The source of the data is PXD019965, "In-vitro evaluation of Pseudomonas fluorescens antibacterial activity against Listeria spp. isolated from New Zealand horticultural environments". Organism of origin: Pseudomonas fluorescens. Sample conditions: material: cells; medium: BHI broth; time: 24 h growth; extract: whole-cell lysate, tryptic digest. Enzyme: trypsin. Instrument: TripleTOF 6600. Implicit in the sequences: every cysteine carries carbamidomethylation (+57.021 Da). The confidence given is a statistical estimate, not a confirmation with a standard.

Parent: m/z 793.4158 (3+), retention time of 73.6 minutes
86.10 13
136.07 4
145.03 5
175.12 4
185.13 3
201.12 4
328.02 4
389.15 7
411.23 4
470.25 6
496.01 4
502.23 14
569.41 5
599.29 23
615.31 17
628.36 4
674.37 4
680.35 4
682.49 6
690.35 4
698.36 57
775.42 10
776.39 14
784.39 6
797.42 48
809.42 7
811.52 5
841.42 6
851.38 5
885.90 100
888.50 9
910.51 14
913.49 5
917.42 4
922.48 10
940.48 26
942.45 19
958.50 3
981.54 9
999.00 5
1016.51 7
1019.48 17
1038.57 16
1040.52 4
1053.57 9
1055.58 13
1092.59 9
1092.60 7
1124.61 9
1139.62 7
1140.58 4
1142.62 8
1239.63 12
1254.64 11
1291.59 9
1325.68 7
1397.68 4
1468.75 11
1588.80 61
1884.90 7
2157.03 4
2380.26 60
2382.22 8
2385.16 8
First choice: EALQRGEGVLADTGALVVETGHR
Confidence in the match: almost certain
Modified residues: none
Formula: C100H168N32O35
Theoretical neutral mass: 2377.2350 Da
Mass error: -4.0 ppm
Matched intensity: 39%
Source protein: Phosphoenolpyruvate carboxykinase (ATP) (pckA, C3K4J5)
Residues: 20-42
Organism: Pseudomonas fluorescens
Residues whose order the peaks leave open: E1-E7, T20-H22
What each peak is: 86.10 imm(L/I); 175.12 y1; 470.25 y4; 599.29 y5; 680.35 y6-H2O; 690.35 b14-H2O^2+; 698.36 y6; 784.39 b7; 797.42 y7; 841.42 b8; 910.51 y8; 922.48 b9-H2O; 940.48 b9; 981.54 y9; 1038.57 y10; 1053.57 b10; 1124.61 b11; 1139.62 y11; 1239.63 b12; 1254.64 y12; 1325.68 y13; 1397.68 b14; 1468.75 b15